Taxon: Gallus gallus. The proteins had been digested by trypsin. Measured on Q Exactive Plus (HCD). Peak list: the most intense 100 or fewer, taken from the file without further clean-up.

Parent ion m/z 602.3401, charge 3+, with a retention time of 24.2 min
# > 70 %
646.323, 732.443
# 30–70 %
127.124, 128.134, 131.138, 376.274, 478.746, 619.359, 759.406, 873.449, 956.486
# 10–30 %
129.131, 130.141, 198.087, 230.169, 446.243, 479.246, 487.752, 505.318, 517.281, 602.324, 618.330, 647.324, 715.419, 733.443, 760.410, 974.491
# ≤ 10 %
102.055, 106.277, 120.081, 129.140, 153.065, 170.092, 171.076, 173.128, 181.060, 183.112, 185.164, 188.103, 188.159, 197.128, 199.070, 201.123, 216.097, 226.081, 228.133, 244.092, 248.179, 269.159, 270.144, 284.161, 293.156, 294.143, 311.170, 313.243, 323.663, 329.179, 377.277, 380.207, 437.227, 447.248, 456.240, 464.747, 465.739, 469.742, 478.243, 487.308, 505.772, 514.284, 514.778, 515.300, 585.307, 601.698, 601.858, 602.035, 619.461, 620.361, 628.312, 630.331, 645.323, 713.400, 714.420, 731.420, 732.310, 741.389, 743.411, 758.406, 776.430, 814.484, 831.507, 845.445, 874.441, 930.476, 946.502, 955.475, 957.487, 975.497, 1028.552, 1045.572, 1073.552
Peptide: (tmt)-SEAELNTVLNEK(tmt) (firm)
Modifications: a TMT 6/10/11-plex tag on the N-terminus and a TMT 6/10/11-plex tag on K12
Theoretical neutral mass: 1803.9984 Da
Error: +0.0 ppm
Bond coverage: 10 of 11
Protein's organism: Gallus gallus
Precursor neutral mass: 1803.998 Da
Residues whose order the peaks leave open: S1-E2
Peaks accounted for: 646.323 b4; 732.443 y4; 619.359 y3; 759.406 b5; 376.274 y1; 127.124 tag reporter; 128.134 tag reporter; 873.449 b6; 956.486 b7-H2O; 131.138 tag reporter; 230.169 tag ion; 505.318 y2; 129.131 tag reporter; 130.141 tag reporter; 198.087 internal NT-H2O; 517.281 b3; 974.491 b7; 446.243 b2; 715.419 y4-NH3; 647.324 b4 M+1; 618.330 a4; 733.443 y4 M+1; 760.410 b5 M+1; 228.133 internal LN; 620.361 y3 M+1; 216.097 internal NT; 831.507 y5; 957.487 b7-H2O M+1; 487.308 y2-H2O; 311.170 internal LNT-H2O; 173.128 internal TV-CO; 741.389 b5-H2O; 102.055 E immonium; 628.312 b4-H2O; 377.277 y1 M+1; 814.484 y5-NH3; 975.497 b7 M+1; 183.112 internal TV-H2O; 329.179 internal LNT; 188.103 internal NT-CO; 447.248 b2 M+1; 226.081 internal NE-H2O; 129.140 tag reporter; 946.502 a7; 244.092 internal NE; 456.240 internal VLNE; 201.123 internal TV